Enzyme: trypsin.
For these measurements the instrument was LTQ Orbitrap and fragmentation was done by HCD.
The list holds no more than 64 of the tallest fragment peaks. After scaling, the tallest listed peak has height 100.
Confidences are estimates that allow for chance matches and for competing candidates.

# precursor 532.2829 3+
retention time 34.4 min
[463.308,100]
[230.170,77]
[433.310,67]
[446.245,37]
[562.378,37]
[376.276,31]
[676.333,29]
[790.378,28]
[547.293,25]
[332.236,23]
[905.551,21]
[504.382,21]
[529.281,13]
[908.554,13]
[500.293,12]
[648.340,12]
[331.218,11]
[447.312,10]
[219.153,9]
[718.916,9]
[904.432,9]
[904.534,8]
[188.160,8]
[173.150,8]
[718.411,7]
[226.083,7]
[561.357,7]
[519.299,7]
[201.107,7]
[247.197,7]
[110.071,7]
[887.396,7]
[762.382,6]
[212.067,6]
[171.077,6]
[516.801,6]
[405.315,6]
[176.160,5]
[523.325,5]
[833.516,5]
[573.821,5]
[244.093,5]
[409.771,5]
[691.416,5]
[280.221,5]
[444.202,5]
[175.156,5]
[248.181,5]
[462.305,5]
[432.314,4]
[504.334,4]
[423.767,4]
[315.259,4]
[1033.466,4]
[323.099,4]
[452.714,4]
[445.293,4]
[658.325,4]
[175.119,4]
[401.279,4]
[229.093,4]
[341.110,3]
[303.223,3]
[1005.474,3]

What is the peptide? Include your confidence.
[TMT6plex]-TDTENNEVSK[TMT6plex] (confidence 0.99)

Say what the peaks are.
376.276 y1
463.308 y2
562.378 y3
691.416 y4
331.218 b1
446.245 b2
547.293 b3
676.333 b4
790.378 b5
1033.466 b7
445.293 y2-H2O
529.281 b3-H2O
658.325 b4-H2O
887.396 b6-NH3
303.223 a1
519.299 a3
648.340 a4
762.382 a5
1005.474 a7
226.083 int(EN-H2O)
229.093 int(NN)
244.093 int(EN)
230.170 tag ion